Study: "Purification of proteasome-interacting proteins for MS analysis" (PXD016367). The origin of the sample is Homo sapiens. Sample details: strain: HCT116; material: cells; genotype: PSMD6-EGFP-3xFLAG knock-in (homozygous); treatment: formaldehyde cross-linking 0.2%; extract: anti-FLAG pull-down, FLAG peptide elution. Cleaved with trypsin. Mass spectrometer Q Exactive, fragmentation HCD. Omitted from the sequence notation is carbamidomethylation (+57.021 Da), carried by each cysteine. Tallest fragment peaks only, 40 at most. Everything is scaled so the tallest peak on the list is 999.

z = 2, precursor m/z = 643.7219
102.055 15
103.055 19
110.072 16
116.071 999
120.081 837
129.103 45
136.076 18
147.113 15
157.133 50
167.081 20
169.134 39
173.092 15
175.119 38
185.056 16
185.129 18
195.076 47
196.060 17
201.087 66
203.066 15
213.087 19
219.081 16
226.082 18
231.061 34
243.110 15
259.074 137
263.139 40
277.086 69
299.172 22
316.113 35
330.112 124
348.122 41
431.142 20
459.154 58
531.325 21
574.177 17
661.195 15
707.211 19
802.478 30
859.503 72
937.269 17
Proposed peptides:
* EM[+15.9949]AEDDDDSFP (very strong, 99%)
Modified residues: oxidation on M2 | Chemical formula: C51H71N11O26S | Intensity explained: 83% | Protein: 26S proteasome non-ATPase regulatory subunit 3 (PSMD3, O43242) | Position in protein: 524-534 | Species: Homo sapiens | Measured neutral mass: 1285.429 Da
Peak annotations:
102.055 15 a1
103.055 19 ?
110.072 16 ?
116.071 999 y1
120.081 837 F immonium
129.103 45 ?
136.076 18 ?
147.113 15 ?
157.133 50 ?
167.081 20 ?
169.134 39 ?
173.092 15 int AE-28
175.119 38 ?
185.056 16 int DS-18
185.129 18 ?
195.076 47 ?
196.060 17 ?
201.087 66 int AE
203.066 15 int DS
213.087 19 b2-64
219.081 16 int M[+15.9949]A
226.082 18 ?
231.061 34 int DD
243.110 15 ?
259.074 137 b2-18
263.139 40 y2
277.086 69 b2
299.172 22 ?
316.113 35 int AED
330.112 124 b3-18
348.122 41 b3
431.142 20 int AEDD
459.154 58 b4-18
531.325 21 ?
574.177 17 b5-18
661.195 15 ?
707.211 19 b6
802.478 30 ?
859.503 72 ?
937.269 17 b8